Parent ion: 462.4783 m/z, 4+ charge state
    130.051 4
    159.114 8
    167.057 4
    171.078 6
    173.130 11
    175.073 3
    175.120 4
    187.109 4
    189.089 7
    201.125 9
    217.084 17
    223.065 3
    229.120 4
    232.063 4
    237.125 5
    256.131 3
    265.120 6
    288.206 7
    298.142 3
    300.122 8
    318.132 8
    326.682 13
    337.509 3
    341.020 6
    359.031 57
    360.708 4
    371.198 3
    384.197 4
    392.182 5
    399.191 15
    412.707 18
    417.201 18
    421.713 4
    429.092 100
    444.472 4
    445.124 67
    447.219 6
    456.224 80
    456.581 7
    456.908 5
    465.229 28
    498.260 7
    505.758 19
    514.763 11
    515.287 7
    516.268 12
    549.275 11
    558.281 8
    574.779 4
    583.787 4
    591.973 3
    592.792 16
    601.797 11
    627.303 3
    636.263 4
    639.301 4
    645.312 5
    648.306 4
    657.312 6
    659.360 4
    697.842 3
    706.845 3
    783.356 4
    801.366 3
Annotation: 175.120 (y1), 288.206 (y2), 421.713 (y8 2+), 465.229 (y9 2+), 514.763 (y10 2+), 558.281 (y11 2+), 601.797 (y12 2+), 217.084 (b2), 318.132 (b3), 417.201 (b4), 516.268 (b5), 645.312 (b6), 326.682 (y6-H2O 2+), 384.197 (y7-H2O 2+), 412.707 (y8-H2O 2+), 456.224 (y9-H2O 2+), 505.758 (y10-H2O 2+), 549.275 (y11-H2O 2+), 592.792 (y12-H2O 2+), 657.312 (y13-H2O 2+), 706.845 (y14-H2O 2+), 300.122 (b3-H2O), 399.191 (b4-H2O), 498.260 (b5-H2O), 627.303 (b6-H2O), 801.366 (b8-H2O), 189.089 (a2), 159.114 (int SV-CO), 173.130 (int TV-CO), 175.073 (int SS), 187.109 (int SV), 201.125 (int TV), 229.120 (int VE)
Top hit: TDTVVESSVSGDHSGTLR, near certain, 99%
PTMs: none
Formula: C74H123N23O32
Theoretical neutral mass: 1845.8704 Da
Error: +7.4 ppm
Bond coverage: 11 of 17
Species: Homo sapiens
Precursor neutral mass: 1845.884 Da

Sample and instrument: Sample origin: Homo sapiens. The digesting enzyme was trypsin. Peptide fragmentation: HCD.